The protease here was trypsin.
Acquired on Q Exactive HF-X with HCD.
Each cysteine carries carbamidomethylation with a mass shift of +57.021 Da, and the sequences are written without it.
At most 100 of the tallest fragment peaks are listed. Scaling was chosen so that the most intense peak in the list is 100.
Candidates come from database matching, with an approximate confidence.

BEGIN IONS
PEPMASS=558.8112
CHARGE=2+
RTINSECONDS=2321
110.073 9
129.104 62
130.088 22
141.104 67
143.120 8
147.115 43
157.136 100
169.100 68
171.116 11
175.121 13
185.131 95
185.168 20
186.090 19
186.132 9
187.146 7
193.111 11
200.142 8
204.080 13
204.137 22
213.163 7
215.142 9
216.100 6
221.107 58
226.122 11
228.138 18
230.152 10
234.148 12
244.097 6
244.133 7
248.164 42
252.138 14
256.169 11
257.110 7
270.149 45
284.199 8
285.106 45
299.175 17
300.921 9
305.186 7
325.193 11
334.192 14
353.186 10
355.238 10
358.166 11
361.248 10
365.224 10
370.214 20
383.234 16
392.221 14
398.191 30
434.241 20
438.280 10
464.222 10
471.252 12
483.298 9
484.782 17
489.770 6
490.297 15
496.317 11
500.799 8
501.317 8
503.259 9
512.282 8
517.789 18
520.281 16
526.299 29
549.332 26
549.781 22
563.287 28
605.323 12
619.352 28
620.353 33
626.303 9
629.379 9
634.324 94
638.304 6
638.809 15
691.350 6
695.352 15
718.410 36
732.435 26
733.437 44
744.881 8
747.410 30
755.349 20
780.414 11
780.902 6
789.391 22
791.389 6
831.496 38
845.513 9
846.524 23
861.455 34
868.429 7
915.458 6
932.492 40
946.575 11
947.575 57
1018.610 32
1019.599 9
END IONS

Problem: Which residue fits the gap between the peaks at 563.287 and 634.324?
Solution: Between the peaks lies a gap of 71.037, matching alanine (A), for which the residue mass is 71.037.

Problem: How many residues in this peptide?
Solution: It contains 11 residues.

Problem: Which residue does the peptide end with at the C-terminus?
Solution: R, arginine.

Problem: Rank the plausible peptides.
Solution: ALANIAESATR - 99%

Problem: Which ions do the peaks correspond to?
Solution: 175.121 is y1 | 434.241 is y4 | 563.287 is y5 | 634.324 is y6 | 747.410 is y7 | 861.455 is y8 | 932.492 is y9 | 185.131 is b2 | 256.169 is b3 | 370.214 is b4 | 483.298 is b5 | 915.458 is y9-NH3 | 353.186 is b4-NH3 | 157.136 is a2 | 299.175 is internal LAN
Likely also present: M[Oxidation]HILDEITK, charge 2, m/z 558.30; its peaks: 147.115 is y1 | 248.164 is y2 | 285.106 is b2 | 361.248 is y3 | 398.191 is b3 | 490.297 is y4 | 605.323 is y5 | 626.303 is b5 | 718.410 is y6 | 755.349 is b6 | 831.496 is y7